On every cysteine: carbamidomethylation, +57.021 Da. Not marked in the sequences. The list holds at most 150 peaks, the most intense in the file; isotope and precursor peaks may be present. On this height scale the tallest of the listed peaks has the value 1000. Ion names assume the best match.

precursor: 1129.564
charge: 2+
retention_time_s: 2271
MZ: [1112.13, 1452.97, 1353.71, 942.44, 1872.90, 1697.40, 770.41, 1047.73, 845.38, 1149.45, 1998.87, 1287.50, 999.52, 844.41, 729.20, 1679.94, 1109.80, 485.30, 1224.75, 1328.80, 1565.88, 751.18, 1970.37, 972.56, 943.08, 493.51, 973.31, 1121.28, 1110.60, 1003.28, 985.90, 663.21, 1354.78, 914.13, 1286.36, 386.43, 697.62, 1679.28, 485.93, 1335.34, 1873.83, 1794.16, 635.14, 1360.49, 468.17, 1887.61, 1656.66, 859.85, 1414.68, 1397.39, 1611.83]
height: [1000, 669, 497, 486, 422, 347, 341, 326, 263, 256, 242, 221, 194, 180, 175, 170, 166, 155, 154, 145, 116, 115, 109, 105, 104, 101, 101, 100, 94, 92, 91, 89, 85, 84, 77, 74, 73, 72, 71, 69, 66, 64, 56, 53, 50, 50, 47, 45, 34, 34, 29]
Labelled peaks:
386.43,y3
485.30,y4
697.62,y6
844.41,y7
972.56,y9
1109.80,y10
1224.75,y11
1353.71,y12
1452.97,y13
770.41,y14++
942.44,y17++
999.52,y18++
1047.73,y19++
1149.45,b10
1286.36,b11
1414.68,b13
1872.90,b17
468.17,y4-NH3
1679.94,y16-H2O
1397.39,b13-NH3
1656.66,b15-H2O
1110.60,y10 M+1
1354.78,y12 M+1
1873.83,b17 M+1
Peptide call: YPNWSASVEDHGAFLVVNPR 0.99
Modified residues: none
Theoretical neutral mass: 2257.0916 Da
Share of listed intensity explained: 54%
Bond coverage: 13 of 19
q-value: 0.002
Order taken from the database: W4-A6, G12-A13, L15-V16, N18-R20

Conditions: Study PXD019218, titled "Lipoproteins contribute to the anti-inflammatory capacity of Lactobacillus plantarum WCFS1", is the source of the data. Sample origin: Lactiplantibacillus plantarum WCFS1. Digestion: trypsin. Setup: LTQ Orbitrap, CID. Fragment tolerance: 0.5 m/z.